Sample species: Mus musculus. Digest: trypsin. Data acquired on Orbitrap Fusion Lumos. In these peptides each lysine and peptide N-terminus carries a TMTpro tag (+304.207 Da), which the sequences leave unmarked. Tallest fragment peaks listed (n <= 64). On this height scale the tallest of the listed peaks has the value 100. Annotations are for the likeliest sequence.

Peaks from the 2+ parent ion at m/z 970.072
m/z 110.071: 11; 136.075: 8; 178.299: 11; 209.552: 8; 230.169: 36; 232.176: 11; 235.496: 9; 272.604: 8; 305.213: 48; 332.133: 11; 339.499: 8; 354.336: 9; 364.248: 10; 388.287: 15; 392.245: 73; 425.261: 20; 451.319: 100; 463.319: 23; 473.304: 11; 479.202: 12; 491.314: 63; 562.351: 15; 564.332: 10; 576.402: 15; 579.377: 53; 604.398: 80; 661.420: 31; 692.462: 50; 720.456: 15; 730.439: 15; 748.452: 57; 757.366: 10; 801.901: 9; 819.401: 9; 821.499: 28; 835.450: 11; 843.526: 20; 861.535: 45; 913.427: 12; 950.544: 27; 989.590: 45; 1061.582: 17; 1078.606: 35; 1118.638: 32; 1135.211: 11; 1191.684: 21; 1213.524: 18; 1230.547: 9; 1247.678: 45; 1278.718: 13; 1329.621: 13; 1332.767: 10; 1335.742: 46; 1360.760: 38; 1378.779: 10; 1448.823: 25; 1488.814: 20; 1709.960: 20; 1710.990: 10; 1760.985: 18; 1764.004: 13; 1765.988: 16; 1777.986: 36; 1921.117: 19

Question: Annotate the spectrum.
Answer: {"y1 +K": 451.319, "y2 +Q": 579.377, "y3 +L": 692.462, "y4 +E": 821.499, "y5 +E": 950.544, "y6 +Q": 1078.606, "y7 +I": 1191.684, "y8 +S": 1278.718, "y9 +G": 1335.742, "y10 +L": 1448.823, "b1 +S": 392.245, "b2 +V": 491.314, "b3 +L": 604.398, "b4 +G": 661.420, "b5 +S": 748.452, "b6 +I": 861.535, "b7 +Q": 989.590, "b8 +E": 1118.638, "b9 +E": 1247.678, "b10 +L": 1360.760, "b11 +Q": 1488.814, "y2-NH3": 562.351, "y6-NH3": 1061.582, "b2-H2O": 473.304, "b5-H2O": 730.439, "b6-H2O": 843.526, "a1": 364.248, "a2": 463.319, "a3": 576.402, "a5": 720.456, "a10": 1332.767, "intact tag": 305.213}

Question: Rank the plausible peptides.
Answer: SVLGSIQEELQK
Reliability: secure, 99%
Also possible: none in contention